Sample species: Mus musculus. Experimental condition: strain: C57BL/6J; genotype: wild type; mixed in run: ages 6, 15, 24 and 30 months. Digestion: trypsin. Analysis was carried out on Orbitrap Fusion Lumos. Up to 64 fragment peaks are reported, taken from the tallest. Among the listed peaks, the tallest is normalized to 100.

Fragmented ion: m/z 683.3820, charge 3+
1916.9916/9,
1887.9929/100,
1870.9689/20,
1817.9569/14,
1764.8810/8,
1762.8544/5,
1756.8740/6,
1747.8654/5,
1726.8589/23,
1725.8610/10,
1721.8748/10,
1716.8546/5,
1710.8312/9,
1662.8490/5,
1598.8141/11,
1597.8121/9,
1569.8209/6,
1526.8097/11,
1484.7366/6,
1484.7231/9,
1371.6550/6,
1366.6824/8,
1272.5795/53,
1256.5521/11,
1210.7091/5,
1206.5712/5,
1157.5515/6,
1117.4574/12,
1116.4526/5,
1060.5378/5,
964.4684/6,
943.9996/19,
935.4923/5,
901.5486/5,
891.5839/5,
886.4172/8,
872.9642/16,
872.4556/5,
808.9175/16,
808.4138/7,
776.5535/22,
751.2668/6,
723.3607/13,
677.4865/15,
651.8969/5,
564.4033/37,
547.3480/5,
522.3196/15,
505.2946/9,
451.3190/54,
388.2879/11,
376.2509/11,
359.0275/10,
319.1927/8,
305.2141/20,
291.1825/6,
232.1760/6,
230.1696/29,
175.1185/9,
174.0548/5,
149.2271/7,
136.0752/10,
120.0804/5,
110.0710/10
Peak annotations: immonium Y (136.08) | whole tag (305.21) | b1 (376.25) | y1 (451.32) | b2 (505.29) | y2 (564.40) | y3 (677.49) | b3 (723.36) | y4 (776.55) | b4 (886.42) | y5 (891.58) | b6 (1157.55) | b7 (1272.58) | b8 (1371.66) | b9 (1484.74) | y9-NH3 (1526.81) | a10 (1569.82) | b10 (1597.81) | b10 iso1 (1598.81)
Shortlist:
  (+304.21)-AEW(+31.99)YRDDVLLK(+304.21)	0.90
Calculated monoisotopic mass: 2047.1235 Da; Mass error: +0.3 ppm; Matched intensity: 38%; Bond coverage: 9 of 10; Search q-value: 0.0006; Organism: Mus musculus; Order not fixed by the main ion series: R5-D6